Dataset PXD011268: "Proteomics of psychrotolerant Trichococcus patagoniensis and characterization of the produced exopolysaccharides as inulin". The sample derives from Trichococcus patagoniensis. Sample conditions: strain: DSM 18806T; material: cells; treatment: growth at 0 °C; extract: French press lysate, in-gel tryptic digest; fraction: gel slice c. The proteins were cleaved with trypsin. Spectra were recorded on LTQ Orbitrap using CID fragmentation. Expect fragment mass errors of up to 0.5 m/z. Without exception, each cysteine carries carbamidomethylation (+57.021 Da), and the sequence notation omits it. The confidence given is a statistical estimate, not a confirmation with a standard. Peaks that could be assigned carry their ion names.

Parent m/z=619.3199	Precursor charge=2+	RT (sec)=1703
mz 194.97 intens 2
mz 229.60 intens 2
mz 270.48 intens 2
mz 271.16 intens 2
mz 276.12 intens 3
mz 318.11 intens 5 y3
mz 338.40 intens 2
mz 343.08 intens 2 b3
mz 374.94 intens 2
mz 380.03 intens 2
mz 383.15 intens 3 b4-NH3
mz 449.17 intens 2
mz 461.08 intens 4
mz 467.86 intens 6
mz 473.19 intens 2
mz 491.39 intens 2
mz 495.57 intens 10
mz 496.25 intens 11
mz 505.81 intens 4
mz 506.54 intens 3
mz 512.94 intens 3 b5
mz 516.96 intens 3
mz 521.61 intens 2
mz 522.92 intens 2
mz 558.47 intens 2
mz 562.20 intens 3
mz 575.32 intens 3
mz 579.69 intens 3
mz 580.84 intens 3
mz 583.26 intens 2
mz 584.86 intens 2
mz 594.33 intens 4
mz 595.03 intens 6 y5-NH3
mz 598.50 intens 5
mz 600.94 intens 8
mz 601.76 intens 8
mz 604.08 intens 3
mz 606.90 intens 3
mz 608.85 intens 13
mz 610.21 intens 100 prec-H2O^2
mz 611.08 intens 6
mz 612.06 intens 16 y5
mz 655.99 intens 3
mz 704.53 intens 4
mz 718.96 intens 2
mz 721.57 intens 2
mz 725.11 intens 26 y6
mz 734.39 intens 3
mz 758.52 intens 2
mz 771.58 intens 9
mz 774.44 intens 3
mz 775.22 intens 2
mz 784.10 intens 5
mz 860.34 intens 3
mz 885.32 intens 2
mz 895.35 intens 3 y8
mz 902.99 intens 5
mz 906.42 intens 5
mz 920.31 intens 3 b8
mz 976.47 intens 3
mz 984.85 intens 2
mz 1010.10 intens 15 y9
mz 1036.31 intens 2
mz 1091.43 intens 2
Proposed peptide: QVDGIIYMGNK
Match probability: 0.99
PTMs: none
Chemical formula: C54H88N14O17S
Calculated monoisotopic mass: 1236.6173 Da
Intensity explained: 49%
Bonds covered: 5 of 10
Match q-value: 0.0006
Protein: Catabolite control protein A (C8U37_109115, A0A2T5IKK2)
Protein's organism: Trichococcus patagoniensis
Measured neutral mass: 1236.625 Da
Residues whose order the peaks leave open: Q1-V2, G4-I5, Y7-M8, G9-K11